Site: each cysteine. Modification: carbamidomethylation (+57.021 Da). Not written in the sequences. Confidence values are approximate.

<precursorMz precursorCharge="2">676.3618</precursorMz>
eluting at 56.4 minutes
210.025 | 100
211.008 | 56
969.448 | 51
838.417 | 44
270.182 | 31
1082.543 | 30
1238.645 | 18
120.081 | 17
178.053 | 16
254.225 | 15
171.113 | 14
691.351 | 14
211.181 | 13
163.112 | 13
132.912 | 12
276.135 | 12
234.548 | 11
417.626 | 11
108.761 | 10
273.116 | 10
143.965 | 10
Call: IGVIMFQSFGPR 99%
Elemental formula: C63H98N16O15S | Bond coverage: 6 of 11 | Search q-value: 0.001 | Measured neutral mass: 1350.709 Da
Interpreted peaks: 120.081 imm. F, 171.113 b2, 270.182 b3, 276.135 int(FQ), 691.351 y6, 838.417 y7, 969.448 y8, 1082.543 y9, 1238.645 y11

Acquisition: The proteins underwent trypsin digestion. Run on Q Exactive, fragmented with HCD.